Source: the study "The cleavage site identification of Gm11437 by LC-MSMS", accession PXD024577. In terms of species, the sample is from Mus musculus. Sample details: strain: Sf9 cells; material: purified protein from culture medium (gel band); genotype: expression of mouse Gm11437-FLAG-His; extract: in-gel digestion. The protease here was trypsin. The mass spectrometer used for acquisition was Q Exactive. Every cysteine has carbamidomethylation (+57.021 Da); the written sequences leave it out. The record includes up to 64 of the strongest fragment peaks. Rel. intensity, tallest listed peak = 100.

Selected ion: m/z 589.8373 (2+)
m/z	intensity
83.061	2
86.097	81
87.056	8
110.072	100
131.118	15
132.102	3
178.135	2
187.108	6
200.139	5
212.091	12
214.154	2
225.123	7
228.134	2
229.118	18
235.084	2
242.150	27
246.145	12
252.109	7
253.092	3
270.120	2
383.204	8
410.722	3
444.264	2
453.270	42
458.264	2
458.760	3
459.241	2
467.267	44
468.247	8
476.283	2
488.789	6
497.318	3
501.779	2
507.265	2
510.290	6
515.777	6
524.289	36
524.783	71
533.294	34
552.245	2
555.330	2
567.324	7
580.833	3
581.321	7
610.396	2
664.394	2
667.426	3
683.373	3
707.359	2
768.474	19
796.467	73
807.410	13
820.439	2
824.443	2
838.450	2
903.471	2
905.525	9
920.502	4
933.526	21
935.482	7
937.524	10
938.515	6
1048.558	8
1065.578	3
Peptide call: IQVRLGEHNI
Probability correct: 0.50
Other contenders: LQVRLGEHNI (0.50)
I/L variants: identical fragment masses.
Measured neutral mass: 1177.660 Da
What each peak is, assuming the first: 110.072 (immonium H), 86.097 (immonium L/I), 796.467 (b7), 524.783 (y9-NH3++), 467.267 (b8++), 524.289 (b9++), 533.294 (y9++), 242.150 (b2), 933.526 (b8), 768.474 (a7), 229.118 (y2-NH3), 246.145 (y2), 937.524 (y8), 905.525 (a8), 383.204 (y3), 87.056 (immonium N), 1048.558 (y9-NH3), 225.123 (b2-NH3), 581.321 (precursor-NH3++), 252.109 (internal HN), 515.777 (b9-NH3++), 920.502 (y8-NH3), 667.426 (b6), 1065.578 (y9), 497.318 (b4), 580.833 (precursor-H2O++), 458.760 (b8-NH3++), 132.102 (y1), 410.722 (y7-H2O++), 214.154 (a2), 458.264 (b8-H2O++), 820.439 (y7-H2O), 838.450 (y7), 610.396 (b5), 552.245 (y5-NH3), 228.134 (y2-H2O)